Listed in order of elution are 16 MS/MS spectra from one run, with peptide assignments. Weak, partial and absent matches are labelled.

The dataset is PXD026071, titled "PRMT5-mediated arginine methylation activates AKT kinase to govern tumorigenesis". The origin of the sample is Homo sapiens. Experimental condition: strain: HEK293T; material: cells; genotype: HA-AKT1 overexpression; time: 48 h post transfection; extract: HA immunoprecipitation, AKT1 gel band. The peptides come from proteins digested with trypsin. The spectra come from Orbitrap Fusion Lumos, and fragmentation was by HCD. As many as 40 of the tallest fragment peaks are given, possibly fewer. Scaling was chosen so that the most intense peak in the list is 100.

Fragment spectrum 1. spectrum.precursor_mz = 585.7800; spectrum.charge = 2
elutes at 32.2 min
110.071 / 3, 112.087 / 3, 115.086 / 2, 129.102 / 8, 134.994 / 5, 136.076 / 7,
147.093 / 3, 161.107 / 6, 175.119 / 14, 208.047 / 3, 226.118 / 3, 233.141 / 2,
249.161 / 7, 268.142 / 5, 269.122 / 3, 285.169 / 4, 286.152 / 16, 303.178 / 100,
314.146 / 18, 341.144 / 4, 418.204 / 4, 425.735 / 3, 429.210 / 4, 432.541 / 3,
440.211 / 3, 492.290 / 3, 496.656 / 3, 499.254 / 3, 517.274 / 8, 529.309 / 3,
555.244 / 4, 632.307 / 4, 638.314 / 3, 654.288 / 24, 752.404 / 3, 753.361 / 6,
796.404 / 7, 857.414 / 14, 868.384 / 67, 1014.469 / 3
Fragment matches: 175.119 (y1); 303.178 (y2); 418.204 (y3); 517.274 (y4); 632.307 (y5); 857.414 (y7); 429.210 (y7 2+); 314.146 (b2); 654.288 (b5); 753.361 (b6); 868.384 (b7); 285.169 (y2-H2O); 286.152 (a2); 226.118 (internal-PQ); 341.144 (internal-PQD); 555.244 (internal-PQDVD); 112.087 (R-NH3 immonium)
Candidates:
1. [Formyl]-ERPQDVDQR	0.75
Observed mass: 1169.545 Da

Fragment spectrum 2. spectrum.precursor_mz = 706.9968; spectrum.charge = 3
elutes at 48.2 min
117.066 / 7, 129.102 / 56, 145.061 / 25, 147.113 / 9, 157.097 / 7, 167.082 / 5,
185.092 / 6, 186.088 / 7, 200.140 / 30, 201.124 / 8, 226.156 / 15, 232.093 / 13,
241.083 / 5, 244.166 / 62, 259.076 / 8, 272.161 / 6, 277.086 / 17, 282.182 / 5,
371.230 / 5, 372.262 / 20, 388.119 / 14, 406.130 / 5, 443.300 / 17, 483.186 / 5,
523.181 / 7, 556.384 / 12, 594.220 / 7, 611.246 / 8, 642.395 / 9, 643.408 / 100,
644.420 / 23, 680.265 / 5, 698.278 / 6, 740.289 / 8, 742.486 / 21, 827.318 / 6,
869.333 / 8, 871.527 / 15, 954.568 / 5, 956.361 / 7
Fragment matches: 147.113 (y1); 244.166 (y2); 372.262 (y3); 443.300 (y4); 556.384 (y5); 742.486 (y7); 871.527 (y8); 145.061 (b2); 232.093 (b3); 129.102 (y1-H2O); 226.156 (y2-H2O); 954.568 (y9-CH4SO); 117.066 (a2); 157.097 (internal-SP-CO); 167.082 (internal-SP-H2O); 185.092 (internal-SP); 200.140 (internal-AK); 201.124 (internal-SL); 259.076 (internal-EM[Oxidation]-H2O); 272.161 (internal-SLA); 277.086 (internal-EM[Oxidation]); 371.230 (internal-VSLA); 388.119 (internal-EEM[Oxidation]-H2O); 406.130 (internal-EEM[Oxidation])
Candidates:
1. SGSPSDN[Ammonia-loss]SGAEEM[Oxidation]EVSLAKPK	0.35
Observed mass: 2117.969 Da

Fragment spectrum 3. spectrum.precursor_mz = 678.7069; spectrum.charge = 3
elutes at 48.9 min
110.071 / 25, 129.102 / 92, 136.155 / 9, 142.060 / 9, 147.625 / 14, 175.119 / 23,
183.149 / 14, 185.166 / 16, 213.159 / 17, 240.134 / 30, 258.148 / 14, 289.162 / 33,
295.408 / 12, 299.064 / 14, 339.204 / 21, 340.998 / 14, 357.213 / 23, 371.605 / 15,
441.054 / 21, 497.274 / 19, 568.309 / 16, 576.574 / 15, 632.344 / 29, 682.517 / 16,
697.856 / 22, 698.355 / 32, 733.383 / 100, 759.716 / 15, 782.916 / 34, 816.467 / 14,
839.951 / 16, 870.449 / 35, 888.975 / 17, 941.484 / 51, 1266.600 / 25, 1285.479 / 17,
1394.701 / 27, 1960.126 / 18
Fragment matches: 175.119 (y1); 289.162 (y2); 632.344 (y5); 733.383 (y6); 870.449 (y7); 941.484 (y8); 1266.600 (y11); 1394.701 (y12); 697.856 (y12 2+); 782.916 (y14 2+); 888.975 (y16 2+); 258.148 (b2); 357.213 (b3); 240.134 (b2-H2O); 339.204 (b3-H2O); 185.166 (internal-VI-CO); 213.159 (internal-VI); 110.071 (H immonium); 698.355 (y12 2+ isotope)
Candidates:
1. KEVIVAKD[Dehydrated]EVAHTLTENR	0.80
2. KEVIVAKDE[Dehydrated]VAHTLTENR	0.05
Protein's organism: Homo sapiens; Observed mass: 2033.099 Da

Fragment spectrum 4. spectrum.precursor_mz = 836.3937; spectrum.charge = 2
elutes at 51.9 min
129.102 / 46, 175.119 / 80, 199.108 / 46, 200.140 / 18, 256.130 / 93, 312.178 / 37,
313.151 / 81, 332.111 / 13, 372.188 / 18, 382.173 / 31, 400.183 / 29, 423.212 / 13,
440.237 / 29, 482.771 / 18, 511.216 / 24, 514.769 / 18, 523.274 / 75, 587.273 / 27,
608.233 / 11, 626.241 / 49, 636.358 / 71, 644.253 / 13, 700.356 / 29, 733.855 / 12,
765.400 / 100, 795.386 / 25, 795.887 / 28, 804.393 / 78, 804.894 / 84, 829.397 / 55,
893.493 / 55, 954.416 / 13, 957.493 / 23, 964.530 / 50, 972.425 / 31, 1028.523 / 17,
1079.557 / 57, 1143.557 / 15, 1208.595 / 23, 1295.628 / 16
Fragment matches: 175.119 (y1); 312.178 (y2); 440.237 (y3); 587.273 (y4); 700.356 (y5); 829.397 (y6); 957.493 (y7); 1028.523 (y8); 514.769 (y8 2+); 1143.557 (y9); 199.108 (b2); 256.130 (b3); 313.151 (b4); 400.183 (b5); 644.253 (b7); 972.425 (b10); 423.212 (y3-NH3); 523.274 (y4-CH4SO); 636.358 (y5-CH4SO); 765.400 (y6-CH4SO); 893.493 (y7-CH4SO); 964.530 (y8-CH4SO); 482.771 (y8-CH4SO 2+); 1079.557 (y9-CH4SO); 1208.595 (y10-CH4SO); 1295.628 (y11-CH4SO); 382.173 (b5-H2O); 511.216 (b6-H2O); 626.241 (b7-H2O); 954.416 (b10-H2O); 372.188 (a5); 804.393 (prec-CH4SO 2+); 200.140 (internal-AK); 332.111 (internal-SED); 804.894 (prec-CH4SO 2+ isotope)
Candidates:
1. [Formyl]-LGGGSEDAKEIM[Oxidation]QHR	0.90
PTMs: formylation on the N-terminus and oxidation on M12; Calculated mass: 1670.7682 Da; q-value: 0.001; Protein's organism: Homo sapiens; Observed mass: 1670.773 Da; Stretches of unproven order: L1-G2

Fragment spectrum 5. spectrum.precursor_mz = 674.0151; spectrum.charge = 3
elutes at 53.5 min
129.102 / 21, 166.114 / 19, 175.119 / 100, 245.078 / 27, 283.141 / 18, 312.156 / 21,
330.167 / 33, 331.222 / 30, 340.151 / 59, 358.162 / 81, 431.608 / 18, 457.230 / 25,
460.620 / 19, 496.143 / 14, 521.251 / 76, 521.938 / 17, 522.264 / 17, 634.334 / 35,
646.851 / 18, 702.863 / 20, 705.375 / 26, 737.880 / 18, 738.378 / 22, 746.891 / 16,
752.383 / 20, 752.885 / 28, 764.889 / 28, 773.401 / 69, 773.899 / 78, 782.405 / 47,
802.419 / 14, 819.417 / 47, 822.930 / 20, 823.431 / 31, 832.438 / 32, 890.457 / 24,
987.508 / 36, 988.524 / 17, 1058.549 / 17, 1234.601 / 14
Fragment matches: 175.119 (y1); 331.222 (y2); 166.114 (y2 2+); 646.851 (y11 2+); 746.891 (y13 2+); 782.405 (y14 2+); 245.078 (b2); 358.162 (b3); 457.230 (b4); 702.863 (y12-NH3 2+); 737.880 (y13-H2O 2+); 738.378 (y13-NH3 2+); 773.401 (y14-H2O 2+); 773.899 (y14-NH3 2+); 822.930 (y15-H2O 2+); 823.431 (y15-NH3 2+); 340.151 (b3-H2O); 330.167 (a3)
Candidates:
1. [Formyl]-ESLVAAESGRKPYTGDRR	0.40
Observed mass: 2019.023 Da

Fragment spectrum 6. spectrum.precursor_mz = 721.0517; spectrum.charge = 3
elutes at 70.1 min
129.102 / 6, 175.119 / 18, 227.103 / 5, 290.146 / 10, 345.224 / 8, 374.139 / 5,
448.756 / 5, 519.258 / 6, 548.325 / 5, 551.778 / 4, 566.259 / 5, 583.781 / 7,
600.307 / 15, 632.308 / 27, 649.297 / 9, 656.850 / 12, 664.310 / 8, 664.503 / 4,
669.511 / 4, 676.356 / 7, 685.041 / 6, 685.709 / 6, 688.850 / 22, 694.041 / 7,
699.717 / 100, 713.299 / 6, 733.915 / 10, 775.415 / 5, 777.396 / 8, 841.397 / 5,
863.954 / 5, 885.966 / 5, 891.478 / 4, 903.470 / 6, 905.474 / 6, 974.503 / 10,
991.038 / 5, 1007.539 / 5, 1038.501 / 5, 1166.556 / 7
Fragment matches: 175.119 (y1); 1038.501 (y8); 448.756 (b8 2+); 863.954 (b15 2+); 519.258 (y4-NH3); 903.470 (y7-CH4SO); 974.503 (y8-CH4SO); 1007.539 (b9-NH3); 699.717 (prec-CH4SO 3+)
Candidates:
1. VARELGRNQVAQTW[Oxidation]TM[Oxidation]LR	0.35
Observed mass: 2160.133 Da

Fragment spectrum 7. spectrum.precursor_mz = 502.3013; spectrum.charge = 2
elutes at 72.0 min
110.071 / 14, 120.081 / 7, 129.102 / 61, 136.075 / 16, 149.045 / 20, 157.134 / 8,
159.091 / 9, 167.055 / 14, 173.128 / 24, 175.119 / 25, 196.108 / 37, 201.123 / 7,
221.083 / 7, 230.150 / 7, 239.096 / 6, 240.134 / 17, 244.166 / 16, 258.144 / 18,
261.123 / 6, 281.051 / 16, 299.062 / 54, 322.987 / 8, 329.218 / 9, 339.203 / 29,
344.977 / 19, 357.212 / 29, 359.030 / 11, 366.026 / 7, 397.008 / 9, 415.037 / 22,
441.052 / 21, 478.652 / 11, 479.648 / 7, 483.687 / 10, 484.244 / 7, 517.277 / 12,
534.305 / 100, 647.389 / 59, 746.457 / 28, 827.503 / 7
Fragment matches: 175.119 (y1); 534.305 (y4); 647.389 (y5); 746.457 (y6); 258.144 (b2); 357.212 (b3); 517.277 (y4-NH3); 240.134 (b2-H2O); 339.203 (b3-H2O); 230.150 (a2); 329.218 (a3); 261.123 (internal-PY); 136.075 (Y immonium)
Candidates:
1. [Formyl]-TKVIPYVR	0.70
2. TK[Formyl]VIPYVR	0.15
Protein's organism: Bos taurus; Observed mass: 1002.588 Da

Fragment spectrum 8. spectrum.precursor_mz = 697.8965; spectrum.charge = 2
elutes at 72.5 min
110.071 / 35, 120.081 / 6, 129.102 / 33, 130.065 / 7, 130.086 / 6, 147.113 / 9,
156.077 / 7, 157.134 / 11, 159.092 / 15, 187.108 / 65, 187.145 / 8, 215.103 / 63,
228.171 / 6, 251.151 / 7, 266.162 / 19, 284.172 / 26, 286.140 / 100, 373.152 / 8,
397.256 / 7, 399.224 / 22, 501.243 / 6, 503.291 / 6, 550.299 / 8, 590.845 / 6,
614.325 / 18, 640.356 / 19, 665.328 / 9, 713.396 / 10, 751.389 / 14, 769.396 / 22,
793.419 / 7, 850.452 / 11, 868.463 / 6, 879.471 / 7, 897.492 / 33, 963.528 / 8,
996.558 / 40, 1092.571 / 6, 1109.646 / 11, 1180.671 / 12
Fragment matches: 147.113 (y1); 284.172 (y2); 397.256 (y3); 640.356 (y5); 769.396 (y6); 897.492 (y7); 996.558 (y8); 1109.646 (y9); 1180.671 (y10); 590.845 (y10 2+); 215.103 (b2); 286.140 (b3); 399.224 (b4); 129.102 (y1-H2O); 130.086 (y1-NH3); 266.162 (y2-H2O); 751.389 (y6-H2O); 187.108 (a2); 228.171 (internal-VK); 251.151 (internal-LH); 373.152 (internal-EGW); 501.243 (internal-KEGW); 110.071 (H immonium); 159.092 (W immonium)
Candidates:
1. DVAIVKEGWLHK	0.99
PTMs: none; Calculated mass: 1393.7718 Da; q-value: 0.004; Protein's organism: Homo sapiens; Observed mass: 1393.778 Da; Stretches of unproven order: D1-V2, G8-W9

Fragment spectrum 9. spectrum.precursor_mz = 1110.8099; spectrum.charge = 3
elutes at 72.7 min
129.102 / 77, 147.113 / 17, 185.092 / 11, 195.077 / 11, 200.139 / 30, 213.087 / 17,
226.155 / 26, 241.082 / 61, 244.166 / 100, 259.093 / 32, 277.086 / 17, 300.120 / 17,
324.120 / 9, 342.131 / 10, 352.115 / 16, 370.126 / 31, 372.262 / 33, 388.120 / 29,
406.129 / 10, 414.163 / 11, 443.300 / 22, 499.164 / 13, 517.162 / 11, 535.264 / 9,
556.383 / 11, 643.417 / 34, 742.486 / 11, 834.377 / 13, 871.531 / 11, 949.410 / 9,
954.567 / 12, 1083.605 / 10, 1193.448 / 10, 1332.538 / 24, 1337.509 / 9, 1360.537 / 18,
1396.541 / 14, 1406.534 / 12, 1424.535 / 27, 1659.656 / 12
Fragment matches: 147.113 (y1); 244.166 (y2); 372.262 (y3); 443.300 (y4); 556.383 (y5); 643.417 (y6); 742.486 (y7); 871.531 (y8); 259.093 (b2); 129.102 (y1-H2O); 226.155 (y2-H2O); 241.082 (b2-H2O); 370.126 (b3-H2O); 499.164 (b4-H2O); 1193.448 (b9-H2O); 1337.509 (b11-H2O); 1424.535 (b12-H2O); 185.092 (internal-SP); 200.139 (internal-AK); 277.086 (internal-EM[Oxidation]); 300.120 (internal-PSD); 388.120 (internal-EEM[Oxidation]-H2O); 406.129 (internal-EEM[Oxidation]); 414.163 (internal-PSDN)
Candidates:
1. Q[Deamidated]EEEEM[Oxidation]DFRSGSPSDNSGAEEMEVSLAKPK	0.90
PTMs: deamidation on Q1 and oxidation on M6; Calculated mass: 3329.4188 Da; Protein's organism: Homo sapiens; Observed mass: 3329.408 Da; Stretches of unproven order: Q1-E2, E3-M22

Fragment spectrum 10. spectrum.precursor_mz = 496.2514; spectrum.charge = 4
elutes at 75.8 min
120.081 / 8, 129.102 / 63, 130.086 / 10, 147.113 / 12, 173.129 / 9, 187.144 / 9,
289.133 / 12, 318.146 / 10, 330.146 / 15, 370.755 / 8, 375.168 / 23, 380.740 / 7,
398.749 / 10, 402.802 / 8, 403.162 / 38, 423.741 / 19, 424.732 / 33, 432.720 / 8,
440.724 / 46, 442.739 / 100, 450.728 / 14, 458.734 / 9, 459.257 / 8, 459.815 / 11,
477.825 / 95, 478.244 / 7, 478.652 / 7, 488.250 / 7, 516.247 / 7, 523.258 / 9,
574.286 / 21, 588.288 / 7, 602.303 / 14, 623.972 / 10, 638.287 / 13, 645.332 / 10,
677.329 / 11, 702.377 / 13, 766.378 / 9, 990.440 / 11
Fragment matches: 147.113 (y1); 523.258 (y5); 638.287 (y6); 766.378 (y7); 677.329 (y12 2+); 516.247 (b5); 129.102 (y1-H2O); 130.086 (y1-NH3); 459.257 (y5-CH4SO); 574.286 (y6-CH4SO); 702.377 (y7-CH4SO); 645.332 (y12-CH4SO 2+); 187.144 (a2); 488.250 (a5); 120.081 (F immonium)
Candidates:
1. ITD[Dehydrated]FGLC[Carbamidomethyl]KEGIKDGATM[Oxidation]K	0.30
2. IT[Dehydrated]DFGLC[Carbamidomethyl]KEGIKDGATM[Oxidation]K	0.05
Observed mass: 1980.976 Da

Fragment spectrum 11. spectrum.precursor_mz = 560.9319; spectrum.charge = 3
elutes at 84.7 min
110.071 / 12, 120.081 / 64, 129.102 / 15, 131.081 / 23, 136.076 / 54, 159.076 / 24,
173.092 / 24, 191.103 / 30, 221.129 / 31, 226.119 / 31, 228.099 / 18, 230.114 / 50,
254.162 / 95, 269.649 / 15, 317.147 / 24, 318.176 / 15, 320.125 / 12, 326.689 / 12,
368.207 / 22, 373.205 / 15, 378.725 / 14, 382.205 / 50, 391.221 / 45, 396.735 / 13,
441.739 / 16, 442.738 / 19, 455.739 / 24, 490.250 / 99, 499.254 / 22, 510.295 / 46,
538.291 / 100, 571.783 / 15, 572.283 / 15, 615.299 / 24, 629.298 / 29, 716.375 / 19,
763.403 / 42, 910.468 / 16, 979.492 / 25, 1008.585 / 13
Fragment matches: no assignments
Candidates: no reliable match
Observed mass: 1679.774 Da

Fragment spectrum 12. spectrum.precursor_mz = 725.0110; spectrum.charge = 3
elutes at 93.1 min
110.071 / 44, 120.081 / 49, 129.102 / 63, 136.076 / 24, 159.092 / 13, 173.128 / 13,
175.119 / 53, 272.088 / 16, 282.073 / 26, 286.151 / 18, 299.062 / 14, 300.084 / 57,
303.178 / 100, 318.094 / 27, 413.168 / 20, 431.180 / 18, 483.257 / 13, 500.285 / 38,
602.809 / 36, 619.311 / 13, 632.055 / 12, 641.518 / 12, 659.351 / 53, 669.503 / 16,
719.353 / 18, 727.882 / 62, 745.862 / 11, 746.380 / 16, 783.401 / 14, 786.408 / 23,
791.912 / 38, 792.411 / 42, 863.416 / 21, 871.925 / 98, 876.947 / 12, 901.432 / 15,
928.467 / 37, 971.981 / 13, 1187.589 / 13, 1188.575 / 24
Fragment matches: 175.119 (y1); 500.285 (y4); 786.408 (y7); 901.432 (y8); 602.809 (y10 2+); 659.351 (y11 2+); 727.882 (y12 2+); 791.912 (y13 2+); 871.925 (y14 2+); 928.467 (y15 2+); 619.311 (y15 3+); 971.981 (y16 2+); 318.094 (b3); 431.180 (b4); 286.151 (y2-H2O); 483.257 (y4-NH3); 1187.589 (y10-NH3); 783.401 (y13-NH3 2+); 863.416 (y14-NH3 2+); 300.084 (b3-H2O); 413.168 (b4-H2O); 110.071 (H immonium); 120.081 (F immonium); 792.411 (y13 2+ isotope)
Candidates:
1. [Formyl]-DSSLC[Carbamidomethyl]QHLFRDASQPVER	0.85
PTMs: formylation on the N-terminus and carbamidomethylation on C5; Calculated mass: 2172.0018 Da; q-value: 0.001; Protein's organism: Homo sapiens; Observed mass: 2172.011 Da; Stretches of unproven order: D1-S2, F9-R10, A12-Q14, P15-E17

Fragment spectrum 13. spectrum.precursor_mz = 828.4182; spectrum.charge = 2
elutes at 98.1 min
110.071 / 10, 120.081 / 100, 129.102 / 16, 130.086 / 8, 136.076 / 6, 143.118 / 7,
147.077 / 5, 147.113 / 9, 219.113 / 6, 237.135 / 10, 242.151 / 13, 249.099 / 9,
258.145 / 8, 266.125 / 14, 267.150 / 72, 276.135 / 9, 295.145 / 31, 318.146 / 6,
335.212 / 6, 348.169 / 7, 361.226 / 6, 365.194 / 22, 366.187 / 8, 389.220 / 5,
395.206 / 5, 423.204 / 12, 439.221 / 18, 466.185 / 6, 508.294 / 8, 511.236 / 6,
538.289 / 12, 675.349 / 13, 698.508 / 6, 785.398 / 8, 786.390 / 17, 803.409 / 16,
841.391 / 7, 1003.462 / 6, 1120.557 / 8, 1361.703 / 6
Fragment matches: 147.113 (y1); 439.221 (y3); 538.289 (y4); 675.349 (y5); 803.409 (y6); 1120.557 (y8); 1361.703 (y11); 295.145 (b2); 366.187 (b3); 423.204 (b4); 129.102 (y1-H2O); 130.086 (y1-NH3); 258.145 (y2-H2O); 785.398 (y6-H2O); 786.390 (y6-NH3); 1003.462 (y7-H2O); 348.169 (b3-H2O); 267.150 (a2); 395.206 (a4); 219.113 (internal-FA); 237.135 (internal-HV); 242.151 (internal-AGI); 266.125 (internal-QH); 276.135 (internal-FAG); 318.146 (internal-VW[Dioxidation]); 365.194 (internal-QHV); 389.220 (internal-FAGI); 110.071 (H immonium); 120.081 (F immonium); 136.076 (Y immonium)
Candidates:
1. FFAGIVW[Dioxidation]QHVYEK	0.90
PTMs: dioxidation on W7; Calculated mass: 1654.8144 Da; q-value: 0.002; Protein's organism: Homo sapiens; Observed mass: 1654.822 Da; Stretches of unproven order: V6-W7, Y11-E12

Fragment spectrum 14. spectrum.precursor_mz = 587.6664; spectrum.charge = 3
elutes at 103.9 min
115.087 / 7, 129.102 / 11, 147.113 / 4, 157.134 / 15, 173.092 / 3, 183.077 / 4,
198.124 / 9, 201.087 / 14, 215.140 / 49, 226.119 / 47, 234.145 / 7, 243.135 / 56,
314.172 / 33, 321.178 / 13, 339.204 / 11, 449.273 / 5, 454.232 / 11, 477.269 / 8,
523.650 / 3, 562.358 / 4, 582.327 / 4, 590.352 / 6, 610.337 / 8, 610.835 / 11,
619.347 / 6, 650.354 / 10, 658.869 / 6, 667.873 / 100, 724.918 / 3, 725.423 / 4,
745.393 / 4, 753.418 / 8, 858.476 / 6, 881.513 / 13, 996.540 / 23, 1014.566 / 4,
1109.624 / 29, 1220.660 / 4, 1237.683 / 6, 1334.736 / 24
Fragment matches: 147.113 (y1); 234.145 (y2); 321.178 (y3); 477.269 (y4); 590.352 (y5); 753.418 (y6); 881.513 (y7); 996.540 (y8); 1109.624 (y9); 1237.683 (y10); 619.347 (y10 2+); 1334.736 (y11); 667.873 (y11 2+); 243.135 (b2); 314.172 (b3); 129.102 (y1-H2O); 1220.660 (y10-NH3); 610.337 (y10-H2O 2+); 610.835 (y10-NH3 2+); 658.869 (y11-H2O 2+); 215.140 (a2); 173.092 (internal-EA-CO); 183.077 (internal-EA-H2O); 198.124 (internal-PQ-CO); 201.087 (internal-EA); 226.119 (internal-PQ); 339.204 (internal-IPQ); 454.232 (internal-PQID); 582.327 (internal-PQIDK); 745.393 (internal-PQIDKY)
Candidates:
1. IEAIPQIDKYLK[Formyl]SSK	0.55
2. IEAIPQIDK[Formyl]YLKSSK	0.35
Protein's organism: Schistosoma japonicum; Observed mass: 1759.977 Da

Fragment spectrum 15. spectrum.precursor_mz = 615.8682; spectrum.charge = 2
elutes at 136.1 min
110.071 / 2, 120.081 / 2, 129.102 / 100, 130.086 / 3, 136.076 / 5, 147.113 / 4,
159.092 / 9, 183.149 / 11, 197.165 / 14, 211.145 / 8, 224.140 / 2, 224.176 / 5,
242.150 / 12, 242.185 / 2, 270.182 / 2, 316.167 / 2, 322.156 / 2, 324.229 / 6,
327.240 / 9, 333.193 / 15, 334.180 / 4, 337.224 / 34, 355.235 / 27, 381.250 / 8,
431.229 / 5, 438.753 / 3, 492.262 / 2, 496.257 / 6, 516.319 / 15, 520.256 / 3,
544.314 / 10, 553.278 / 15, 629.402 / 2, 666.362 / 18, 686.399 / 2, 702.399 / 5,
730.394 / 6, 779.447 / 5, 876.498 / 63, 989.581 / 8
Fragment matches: 147.113 (y1); 544.314 (b4); 129.102 (y1-H2O); 130.086 (y1-NH3); 120.081 (F immonium)
Candidates:
1. [Formyl]-VLRFIAEVQK	0.30
2. IKYRHC[Carbamidomethyl]LIK	0.05
Observed mass: 1229.722 Da

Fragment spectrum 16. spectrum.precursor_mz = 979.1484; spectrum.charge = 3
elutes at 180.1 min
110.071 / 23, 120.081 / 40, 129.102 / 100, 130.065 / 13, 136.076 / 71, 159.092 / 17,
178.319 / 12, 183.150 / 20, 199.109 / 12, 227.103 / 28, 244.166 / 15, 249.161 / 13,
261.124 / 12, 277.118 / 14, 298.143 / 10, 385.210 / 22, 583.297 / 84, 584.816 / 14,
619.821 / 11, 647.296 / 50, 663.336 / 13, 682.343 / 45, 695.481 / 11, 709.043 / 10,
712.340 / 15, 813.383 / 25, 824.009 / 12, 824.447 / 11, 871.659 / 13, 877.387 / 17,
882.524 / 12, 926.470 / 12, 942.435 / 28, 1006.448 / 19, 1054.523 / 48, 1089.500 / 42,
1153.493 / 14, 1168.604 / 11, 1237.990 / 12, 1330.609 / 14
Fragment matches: 647.296 (y7); 877.387 (y9); 1153.493 (y11); 385.210 (b3); 682.343 (b6); 926.470 (b8); 1054.523 (b10); 619.821 (b12 2+); 583.297 (y7-CH4SO); 712.340 (y8-CH4SO); 813.383 (y9-CH4SO); 942.435 (y10-CH4SO); 1089.500 (y11-CH4SO); 129.102 (a1); 298.143 (internal-PAE); 120.081 (F immonium)
Candidates:
1. K[Formyl]LDPAEPFAGLASSALSVFETEPGGGGM[Oxidation]R	0.15
2. [Formyl]-KLDPAEPFAGLASSALSVFETEPGGGGM[Oxidation]R	0.10
Observed mass: 2934.423 Da